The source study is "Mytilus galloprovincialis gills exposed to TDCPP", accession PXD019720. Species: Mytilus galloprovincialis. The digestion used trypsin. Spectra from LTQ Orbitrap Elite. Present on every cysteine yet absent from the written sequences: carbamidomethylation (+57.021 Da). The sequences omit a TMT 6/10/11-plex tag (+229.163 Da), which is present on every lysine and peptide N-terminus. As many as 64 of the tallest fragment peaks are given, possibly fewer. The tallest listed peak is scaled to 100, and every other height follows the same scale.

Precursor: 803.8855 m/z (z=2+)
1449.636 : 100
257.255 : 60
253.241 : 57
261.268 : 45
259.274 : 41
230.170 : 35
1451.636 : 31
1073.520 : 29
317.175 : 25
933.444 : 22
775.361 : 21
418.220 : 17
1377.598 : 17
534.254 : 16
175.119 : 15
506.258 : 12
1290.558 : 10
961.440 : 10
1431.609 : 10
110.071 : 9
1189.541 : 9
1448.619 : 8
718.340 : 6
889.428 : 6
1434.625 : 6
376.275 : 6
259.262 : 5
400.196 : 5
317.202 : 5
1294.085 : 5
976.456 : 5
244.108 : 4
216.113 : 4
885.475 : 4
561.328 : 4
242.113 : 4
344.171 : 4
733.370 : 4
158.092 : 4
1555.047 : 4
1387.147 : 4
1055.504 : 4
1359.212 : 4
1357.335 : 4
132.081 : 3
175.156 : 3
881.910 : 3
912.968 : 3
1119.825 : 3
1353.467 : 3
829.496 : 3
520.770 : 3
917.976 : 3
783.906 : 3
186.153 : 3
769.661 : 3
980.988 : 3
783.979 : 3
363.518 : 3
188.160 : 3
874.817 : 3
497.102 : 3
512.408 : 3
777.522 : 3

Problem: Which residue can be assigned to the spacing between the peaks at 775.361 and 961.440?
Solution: Observed difference: 186.079. Matching residue: tryptophan (W). Residue mass: 186.079.

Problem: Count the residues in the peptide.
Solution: A total of 12 residues.

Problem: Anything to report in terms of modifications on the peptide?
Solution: No, nothing to report.

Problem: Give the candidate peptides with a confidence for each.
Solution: SGCPSGWVEGWR - firm

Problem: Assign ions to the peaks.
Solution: 158.09 (y1-NH3), 175.12 (y1), 230.17 (whole tag), 242.11 (int PSG), 317.20 (b1), 344.17 (y2-NH3), 418.22 (y3), 506.26 (a3), 534.25 (b3), 718.34 (b5), 775.36 (b6), 889.43 (y7), 933.44 (a7), 961.44 (b7), 976.46 (y8), 1055.50 (y9-H2O), 1073.52 (y9), 1189.54 (b9), 1290.56 (y11)

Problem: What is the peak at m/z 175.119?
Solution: m/z 175.119 is labelled y1, which refers to the last residue (R), charge 1+.

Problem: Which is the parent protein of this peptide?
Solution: Apextrin C-terminal domain-containing protein (MGAL_10B084967, A0A8B6EPI1), residues 32 to 43; number of other genes with the same peptide: 1.

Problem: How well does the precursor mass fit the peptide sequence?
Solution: theoretical_mz=803.8853; error=+0.2 ppm.

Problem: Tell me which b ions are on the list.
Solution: b1, b3, b5, b6, b7 and b9.